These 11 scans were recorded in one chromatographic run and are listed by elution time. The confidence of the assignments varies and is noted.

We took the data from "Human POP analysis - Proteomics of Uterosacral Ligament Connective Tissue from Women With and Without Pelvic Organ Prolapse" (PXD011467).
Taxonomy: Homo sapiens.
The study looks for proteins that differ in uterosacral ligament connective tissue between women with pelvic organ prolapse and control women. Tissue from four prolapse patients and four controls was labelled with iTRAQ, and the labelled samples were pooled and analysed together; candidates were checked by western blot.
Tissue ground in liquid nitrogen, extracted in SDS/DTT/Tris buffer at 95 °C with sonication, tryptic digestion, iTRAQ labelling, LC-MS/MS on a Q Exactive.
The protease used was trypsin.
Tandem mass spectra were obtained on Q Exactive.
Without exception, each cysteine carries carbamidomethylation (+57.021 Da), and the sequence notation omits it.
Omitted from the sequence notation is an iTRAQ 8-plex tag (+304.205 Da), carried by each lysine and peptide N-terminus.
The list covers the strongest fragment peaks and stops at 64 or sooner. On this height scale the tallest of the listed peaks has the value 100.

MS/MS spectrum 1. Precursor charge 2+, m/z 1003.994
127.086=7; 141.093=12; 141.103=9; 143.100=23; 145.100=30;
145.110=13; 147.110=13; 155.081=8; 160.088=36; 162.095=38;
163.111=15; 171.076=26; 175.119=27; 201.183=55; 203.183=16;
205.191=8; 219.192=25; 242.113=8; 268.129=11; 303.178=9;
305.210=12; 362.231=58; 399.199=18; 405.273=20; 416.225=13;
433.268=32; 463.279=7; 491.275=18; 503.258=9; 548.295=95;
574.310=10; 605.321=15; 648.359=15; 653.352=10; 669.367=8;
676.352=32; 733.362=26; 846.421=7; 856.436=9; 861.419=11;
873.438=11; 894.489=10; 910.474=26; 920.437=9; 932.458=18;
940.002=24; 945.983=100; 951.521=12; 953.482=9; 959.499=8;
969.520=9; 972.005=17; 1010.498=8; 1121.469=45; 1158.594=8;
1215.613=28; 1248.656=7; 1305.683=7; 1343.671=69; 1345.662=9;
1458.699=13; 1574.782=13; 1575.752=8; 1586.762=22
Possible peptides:
1. GEM(ox)GPAGIP(ox)GAP(ox)GLM(ox)GAR - 0.35
2. GEMGP(ox)AGIP(ox)GAP(ox)GLM(ox)GAR - 0.05
3. none of these - 0.60
Same sequence; the site is what is uncertain.
Ion assignments for the first candidate: 362.231 [b1]; 1215.613 [y13]; 175.119 [y1]; 733.362 [y7]; 910.474 [y10-CH4SO]; 491.275 [b2]; 305.210 [tag ion]; 861.419 [y9]; 574.310 [b3-CH4SO]; 969.520 [b8-CH4SO]; 920.437 [b7]; 303.178 [y3]; 669.367 [y7-CH4SO]; 1305.683 [y15-CH4SO]; 1248.656 [y14-CH4SO]; 463.279 [a2]

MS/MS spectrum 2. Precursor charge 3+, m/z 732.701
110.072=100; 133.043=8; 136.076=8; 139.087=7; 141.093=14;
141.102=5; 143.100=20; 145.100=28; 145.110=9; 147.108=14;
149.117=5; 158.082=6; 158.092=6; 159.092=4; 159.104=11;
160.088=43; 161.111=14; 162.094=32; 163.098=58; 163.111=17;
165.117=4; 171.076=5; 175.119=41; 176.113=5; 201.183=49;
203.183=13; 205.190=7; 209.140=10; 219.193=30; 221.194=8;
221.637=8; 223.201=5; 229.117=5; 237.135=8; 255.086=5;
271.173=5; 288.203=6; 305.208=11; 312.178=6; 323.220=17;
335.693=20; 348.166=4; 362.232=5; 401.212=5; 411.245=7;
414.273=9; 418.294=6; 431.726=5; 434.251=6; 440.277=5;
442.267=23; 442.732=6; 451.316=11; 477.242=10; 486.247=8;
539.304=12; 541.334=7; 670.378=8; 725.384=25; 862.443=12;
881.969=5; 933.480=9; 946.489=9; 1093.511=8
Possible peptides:
1. HVEMTSLCAHWQVHR via the M+1 peak - 0.99
Explained intensity: 39%
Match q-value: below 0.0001
Species: Homo sapiens
Ion assignments: 110.072 [immonium H]; 175.119 [y1]; 725.384 [y5]; 442.267 [b1]; 335.693 [b3²⁺]; 862.443 [y6]; 539.304 [y4]; 933.480 [y7]; 414.273 [a1]; 221.637 [b1²⁺]; 486.247 [b6-H2O²⁺]; 670.378 [b3]; 1093.511 [y8]; 133.043 [immonium C(cam)]; 411.245 [y3]; 541.334 [b2]; 312.178 [y2]; 442.732 [b5-H2O²⁺]; 158.092 [y1-NH3]; 271.173 [b2²⁺]; 401.212 [b4²⁺]; 431.726 [y6²⁺]; 159.092 [immonium W]

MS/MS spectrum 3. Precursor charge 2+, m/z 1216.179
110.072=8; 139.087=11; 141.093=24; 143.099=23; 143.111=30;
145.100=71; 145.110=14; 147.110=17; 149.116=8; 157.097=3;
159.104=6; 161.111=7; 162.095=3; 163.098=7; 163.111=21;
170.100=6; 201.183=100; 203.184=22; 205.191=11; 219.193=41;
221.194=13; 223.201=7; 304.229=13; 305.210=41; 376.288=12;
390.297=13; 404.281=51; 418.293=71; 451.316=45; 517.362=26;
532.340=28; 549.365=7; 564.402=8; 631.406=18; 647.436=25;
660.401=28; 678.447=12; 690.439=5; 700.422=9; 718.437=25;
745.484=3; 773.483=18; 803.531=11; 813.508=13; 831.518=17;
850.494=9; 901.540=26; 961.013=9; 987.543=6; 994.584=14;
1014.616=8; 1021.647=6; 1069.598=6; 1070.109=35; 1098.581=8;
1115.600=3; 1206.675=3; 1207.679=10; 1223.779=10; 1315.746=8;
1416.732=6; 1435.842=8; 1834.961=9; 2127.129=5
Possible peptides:
1. VQQLQISVDQHGDNLK via the M+1 peak - 0.99
Explained intensity: 29%
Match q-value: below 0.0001
Species: Homo sapiens
Ion assignments: 404.281 [b1]; 451.316 [y1]; 305.210 [tag ion]; 660.401 [b3]; 532.340 [b2]; 901.540 [b5]; 773.483 [b4]; 678.447 [y3]; 376.288 [a1]; 850.494 [y5]; 110.072 [immonium H]; 1098.581 [y7-NH3]; 1014.616 [b6]; 1315.746 [b9]; 564.402 [y2]; 987.543 [y6]; 1416.732 [y10]; 745.484 [a4]; 1115.600 [y7]; 1206.675 [parent-H2O²⁺]

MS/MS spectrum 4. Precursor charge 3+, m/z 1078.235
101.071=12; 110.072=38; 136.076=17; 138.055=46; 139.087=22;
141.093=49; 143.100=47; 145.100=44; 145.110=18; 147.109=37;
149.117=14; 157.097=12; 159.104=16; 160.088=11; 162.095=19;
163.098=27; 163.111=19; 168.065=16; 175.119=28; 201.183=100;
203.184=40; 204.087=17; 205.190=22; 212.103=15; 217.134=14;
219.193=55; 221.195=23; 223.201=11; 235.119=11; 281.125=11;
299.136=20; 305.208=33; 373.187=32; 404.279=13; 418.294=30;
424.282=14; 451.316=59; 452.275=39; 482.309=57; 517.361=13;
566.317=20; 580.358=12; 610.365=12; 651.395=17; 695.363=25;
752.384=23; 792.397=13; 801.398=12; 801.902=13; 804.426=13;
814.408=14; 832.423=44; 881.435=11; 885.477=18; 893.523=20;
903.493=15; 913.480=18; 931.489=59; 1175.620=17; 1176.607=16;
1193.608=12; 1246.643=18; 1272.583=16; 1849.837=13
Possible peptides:
1. FGGEHVPNSPFQVTALAGDQ(-nh3)PSVQPPLR - 0.25
2. none of these - 0.75
Ion assignments: 931.489 [b6]; 482.309 [y4]; 832.423 [b5]; 452.275 [b1]; 110.072 [immonium H]; 373.187 [int(PFQ)]; 175.119 [y1]; 695.363 [b4]; 566.317 [b3]; 299.136 [int(PNS)]; 893.523 [y8]; 913.480 [b6-H2O]; 1176.607 [y11]; 903.493 [a6]; 424.282 [a1]; 814.408 [b5-H2O]; 792.397 [b12-H2O²⁺]; 801.902 [b12²⁺ iso1]; 804.426 [a5]; 610.365 [y5]; 101.071 [immonium Q]; 801.398 [b12²⁺]; 281.125 [int(PNS-H2O)]

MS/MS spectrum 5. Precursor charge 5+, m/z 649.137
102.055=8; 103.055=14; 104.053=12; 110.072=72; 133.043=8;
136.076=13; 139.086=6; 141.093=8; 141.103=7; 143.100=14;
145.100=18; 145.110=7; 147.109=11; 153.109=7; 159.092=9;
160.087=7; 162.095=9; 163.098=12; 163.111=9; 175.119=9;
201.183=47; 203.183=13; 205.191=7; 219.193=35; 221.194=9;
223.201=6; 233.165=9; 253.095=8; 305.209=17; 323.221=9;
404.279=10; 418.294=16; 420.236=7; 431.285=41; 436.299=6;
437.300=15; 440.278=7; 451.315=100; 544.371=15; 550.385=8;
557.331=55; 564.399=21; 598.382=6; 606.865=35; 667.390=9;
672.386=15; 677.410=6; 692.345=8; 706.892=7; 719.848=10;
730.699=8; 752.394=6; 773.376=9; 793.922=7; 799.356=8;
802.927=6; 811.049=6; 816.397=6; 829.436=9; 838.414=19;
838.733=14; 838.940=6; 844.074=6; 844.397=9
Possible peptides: unknown

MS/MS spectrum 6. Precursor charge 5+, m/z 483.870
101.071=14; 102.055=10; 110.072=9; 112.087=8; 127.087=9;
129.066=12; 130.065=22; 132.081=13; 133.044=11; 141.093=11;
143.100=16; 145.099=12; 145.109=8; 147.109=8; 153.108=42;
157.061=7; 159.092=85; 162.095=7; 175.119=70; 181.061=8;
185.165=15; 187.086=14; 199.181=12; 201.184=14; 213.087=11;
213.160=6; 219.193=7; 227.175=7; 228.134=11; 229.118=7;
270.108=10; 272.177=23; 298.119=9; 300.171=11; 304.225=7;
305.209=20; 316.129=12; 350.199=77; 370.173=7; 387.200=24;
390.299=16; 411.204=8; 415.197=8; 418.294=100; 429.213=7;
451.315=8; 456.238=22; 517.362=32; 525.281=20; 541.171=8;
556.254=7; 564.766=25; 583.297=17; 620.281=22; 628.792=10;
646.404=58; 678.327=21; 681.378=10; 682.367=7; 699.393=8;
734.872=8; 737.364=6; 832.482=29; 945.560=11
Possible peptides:
1. LVEWIIVQCGPDVGRPDR via the M+2 peak - 0.90
Explained intensity: 77%
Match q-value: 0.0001
Species: Homo sapiens
Ion assignments: 418.294 [b1]; 159.092 [immonium W]; 350.199 [y6²⁺]; 175.119 [y1]; 646.404 [b3]; 517.362 [b2]; 832.482 [b4]; 564.766 [y10²⁺]; 387.200 [y3]; 272.177 [int(WI-CO)]; 456.238 [y8²⁺]; 620.281 [y11-NH3²⁺]; 678.327 [y12²⁺]; 525.281 [y4-H2O]; 583.297 [y5-NH3]; 390.299 [a1]; 185.165 [int(IV-CO)]; 101.071 [immonium Q]; 199.181 [int(II-CO)]; 316.129 [int(EW)]; 133.044 [immonium C(cam)]; 213.087 [int(PD)]; 300.171 [int(WI)]; 228.134 [int(VQ)]; 945.560 [b5]; 681.378 [y6-H2O]; 270.108 [int(GPD)]; 102.055 [immonium E]; 628.792 [y11²⁺]; 298.119 [int(EW-H2O)]; 699.393 [y6]; 734.872 [y13²⁺]; 415.197 [int(VEW)]; 411.204 [int(EWI-H2O)]; 112.087 [immonium R-NH3]; 682.367 [y6-NH3]; 429.213 [int(EWI)]; 556.254 [y10-NH3²⁺]; 370.173 [y3-NH3]; 229.118 [int(VE)]; 227.175 [int(II)]; 213.160 [int(IV)]

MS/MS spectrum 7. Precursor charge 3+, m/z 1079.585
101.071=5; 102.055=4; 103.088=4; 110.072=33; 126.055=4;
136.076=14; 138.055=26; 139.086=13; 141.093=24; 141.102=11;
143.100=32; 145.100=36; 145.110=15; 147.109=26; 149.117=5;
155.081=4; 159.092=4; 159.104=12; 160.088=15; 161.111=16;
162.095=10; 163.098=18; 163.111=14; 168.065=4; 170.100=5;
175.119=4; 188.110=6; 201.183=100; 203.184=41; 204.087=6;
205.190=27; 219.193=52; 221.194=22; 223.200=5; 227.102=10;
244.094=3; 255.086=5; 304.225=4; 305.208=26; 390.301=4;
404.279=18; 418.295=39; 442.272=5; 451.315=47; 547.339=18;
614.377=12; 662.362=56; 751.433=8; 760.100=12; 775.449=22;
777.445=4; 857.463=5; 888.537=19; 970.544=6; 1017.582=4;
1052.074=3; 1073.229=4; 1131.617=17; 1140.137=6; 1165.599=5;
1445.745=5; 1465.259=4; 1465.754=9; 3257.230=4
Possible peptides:
1. LEDLLQDAQDEKEQLNEYK via the M+3 peak - 0.99
Explained intensity: 28%
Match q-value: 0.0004
Species: Homo sapiens
Ion assignments: 662.362 [b3]; 451.315 [y1]; 418.295 [b1]; 775.449 [b4]; 888.537 [b5]; 547.339 [b2]; 1131.617 [b7]; 136.076 [immonium Y]; 614.377 [y2]; 970.544 [y5]; 1445.745 [b10]; 857.463 [y4]; 101.071 [immonium Q]; 390.301 [a1]; 102.055 [immonium E]; 1052.074 [y12²⁺]

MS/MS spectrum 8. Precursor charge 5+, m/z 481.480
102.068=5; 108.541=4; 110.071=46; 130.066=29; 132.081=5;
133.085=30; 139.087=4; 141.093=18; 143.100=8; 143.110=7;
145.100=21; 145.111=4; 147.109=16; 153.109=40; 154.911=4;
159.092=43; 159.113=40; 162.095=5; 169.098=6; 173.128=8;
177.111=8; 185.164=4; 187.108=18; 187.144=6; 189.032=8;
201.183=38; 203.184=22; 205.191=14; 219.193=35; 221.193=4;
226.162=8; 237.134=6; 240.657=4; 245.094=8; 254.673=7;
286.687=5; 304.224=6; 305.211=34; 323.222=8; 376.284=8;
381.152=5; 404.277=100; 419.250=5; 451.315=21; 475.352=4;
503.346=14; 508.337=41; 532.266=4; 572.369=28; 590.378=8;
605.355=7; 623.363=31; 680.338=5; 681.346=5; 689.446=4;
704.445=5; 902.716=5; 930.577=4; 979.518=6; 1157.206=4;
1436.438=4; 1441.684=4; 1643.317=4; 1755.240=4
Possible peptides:
1. VVSVLTVVHQDWLN(deam)GK - 0.30
2. none of these - 0.70
Ion assignments: 404.277 [b1]; 110.071 [immonium H]; 159.092 [immonium W]; 508.337 [y2]; 305.211 [tag ion]; 623.363 [y3]; 572.369 [b3-H2O]; 451.315 [y1]; 503.346 [b2]; 376.284 [a1]; 226.162 [y1²⁺]; 590.378 [b3]; 254.673 [y2²⁺]; 605.355 [y3-H2O]; 381.152 [int(HQD)]; 689.446 [b4]; 475.352 [a2]

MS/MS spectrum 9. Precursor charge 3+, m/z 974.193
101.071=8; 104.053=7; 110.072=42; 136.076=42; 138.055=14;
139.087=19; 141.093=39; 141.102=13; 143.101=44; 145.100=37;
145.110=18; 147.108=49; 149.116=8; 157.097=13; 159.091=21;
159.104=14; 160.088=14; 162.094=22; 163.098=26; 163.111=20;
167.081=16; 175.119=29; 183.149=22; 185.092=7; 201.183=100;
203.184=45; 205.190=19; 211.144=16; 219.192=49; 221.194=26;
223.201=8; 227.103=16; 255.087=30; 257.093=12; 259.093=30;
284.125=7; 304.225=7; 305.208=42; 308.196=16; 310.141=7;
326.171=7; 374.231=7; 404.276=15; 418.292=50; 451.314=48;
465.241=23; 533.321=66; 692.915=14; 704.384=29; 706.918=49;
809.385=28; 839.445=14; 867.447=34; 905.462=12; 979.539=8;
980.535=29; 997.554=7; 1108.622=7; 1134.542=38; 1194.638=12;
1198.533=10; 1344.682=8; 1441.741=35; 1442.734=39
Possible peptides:
1. LDGNYLKPPIPLDLM(ox)MCFR via the M+3 peak - 0.50
2. LDGNYLKPPIPLDLMM(ox)CFR via the M+3 peak - 0.30
3. LDGNYLKPPIP(ox)LDLMMCFR via the M+3 peak - 0.05
4. none of these - 0.15
Same sequence; the site is what is uncertain.
Species: Homo sapiens
Ion assignments for the first candidate: 533.321 [b2]; 418.292 [b1]; 706.918 [b7²⁺]; 305.208 [tag ion]; 136.076 [immonium Y]; 1134.542 [y9-CH4SO]; 867.447 [b5]; 704.384 [b4]; 175.119 [y1]; 980.535 [b6]; 308.196 [int(PPI)]; 1198.533 [y9]; 104.053 [immonium M]; 326.171 [int(PLD)]

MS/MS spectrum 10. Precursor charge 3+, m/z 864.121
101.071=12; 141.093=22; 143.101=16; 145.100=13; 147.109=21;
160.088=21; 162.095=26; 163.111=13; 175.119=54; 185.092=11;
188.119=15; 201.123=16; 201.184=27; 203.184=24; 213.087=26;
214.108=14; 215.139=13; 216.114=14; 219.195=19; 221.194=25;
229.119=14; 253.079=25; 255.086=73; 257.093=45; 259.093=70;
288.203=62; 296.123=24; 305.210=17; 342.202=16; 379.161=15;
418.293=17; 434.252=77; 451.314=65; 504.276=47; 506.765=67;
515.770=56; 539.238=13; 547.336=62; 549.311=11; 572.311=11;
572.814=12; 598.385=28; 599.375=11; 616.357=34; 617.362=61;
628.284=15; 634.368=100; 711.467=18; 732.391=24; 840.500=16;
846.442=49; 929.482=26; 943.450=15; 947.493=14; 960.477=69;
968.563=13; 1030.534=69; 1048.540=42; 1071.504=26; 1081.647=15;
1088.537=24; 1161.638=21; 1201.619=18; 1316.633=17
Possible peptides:
1. EISPDTTLLDLQNNDISELR - 0.99
Explained intensity: 54%
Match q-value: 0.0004
Species: Homo sapiens
Ion assignments: 634.368 [b3]; 434.252 [b1]; 1030.534 [b7-H2O]; 960.477 [y8]; 288.203 [y2]; 547.336 [b2]; 617.362 [y5]; 175.119 [y1]; 846.442 [b5]; 504.276 [y4]; 1048.540 [b7]; 616.357 [b3-H2O]; 213.087 [int(PD)]; 1071.504 [y9-NH3]; 929.482 [b6-H2O]; 1088.537 [y9]; 732.391 [y6]; 1161.638 [b8]; 1201.619 [y10]; 305.210 [tag ion]; 1316.633 [y11]; 342.202 [int(LLD)]; 201.123 [int(IS)]; 943.450 [y8-NH3]; 947.493 [b6]; 229.119 [int(LD)]; 215.139 [int(TL)]; 101.071 [immonium Q]; 185.092 [int(SP)]

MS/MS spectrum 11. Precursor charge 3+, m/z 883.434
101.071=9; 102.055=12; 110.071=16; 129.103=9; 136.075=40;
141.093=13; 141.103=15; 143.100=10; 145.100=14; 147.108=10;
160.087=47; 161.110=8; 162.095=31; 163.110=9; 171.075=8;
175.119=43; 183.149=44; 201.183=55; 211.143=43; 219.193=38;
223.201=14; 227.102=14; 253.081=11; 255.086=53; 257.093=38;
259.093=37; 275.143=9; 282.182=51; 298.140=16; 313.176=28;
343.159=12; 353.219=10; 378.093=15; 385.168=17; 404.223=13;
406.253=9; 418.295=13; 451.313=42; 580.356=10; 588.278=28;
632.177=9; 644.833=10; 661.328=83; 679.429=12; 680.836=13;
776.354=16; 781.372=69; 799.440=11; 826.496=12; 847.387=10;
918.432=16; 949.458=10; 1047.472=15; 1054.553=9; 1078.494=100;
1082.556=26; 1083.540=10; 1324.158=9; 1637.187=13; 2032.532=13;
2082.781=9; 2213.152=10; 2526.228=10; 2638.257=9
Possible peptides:
1. M(ox)EAEPAEPLAAAVEAAN(deam)GAEQTR via the M+1 peak - 0.80
2. none of these - 0.20
Ion assignments: 1078.494 [b7]; 661.328 [y6]; 781.372 [b4]; 282.182 [int(PLA)]; 175.119 [y1]; 918.432 [y9]; 298.140 [int(AEP)]; 776.354 [y7]; 1047.472 [y10]; 404.223 [y3]; 102.055 [immonium E]; 847.387 [y8]; 949.458 [b6]; 353.219 [int(PLAA)]; 101.071 [immonium Q]